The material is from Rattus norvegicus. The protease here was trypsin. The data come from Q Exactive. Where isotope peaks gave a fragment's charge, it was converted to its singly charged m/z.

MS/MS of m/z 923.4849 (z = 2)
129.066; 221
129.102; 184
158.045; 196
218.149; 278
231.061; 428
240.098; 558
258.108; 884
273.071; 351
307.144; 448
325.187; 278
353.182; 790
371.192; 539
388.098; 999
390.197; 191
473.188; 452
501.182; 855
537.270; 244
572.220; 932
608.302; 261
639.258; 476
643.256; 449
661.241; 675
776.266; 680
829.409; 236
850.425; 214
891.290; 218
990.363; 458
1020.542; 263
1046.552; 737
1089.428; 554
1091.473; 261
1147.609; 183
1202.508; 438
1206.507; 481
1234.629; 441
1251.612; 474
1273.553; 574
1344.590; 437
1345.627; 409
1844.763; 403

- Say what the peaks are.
  129.10: y1-H2O; 218.15: y2; 240.10: b2-H2O; 258.11: b2; 353.18: b3-H2O; 371.19: b3; 390.20: y4; 537.27: y5; 608.30: y6; 850.43: y8; 1046.55: y10; 1234.63: y12

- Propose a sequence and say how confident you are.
    EQLLQSTPVLEAFGN[Deamidated]AK (almost certain)

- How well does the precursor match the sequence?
  Using the theoretical m/z of 923.4833, one obtains an error of +1.8 ppm.

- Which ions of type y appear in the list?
  y2, y4, y5, y6, y8, y10 and y12.

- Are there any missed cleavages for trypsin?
  Zero.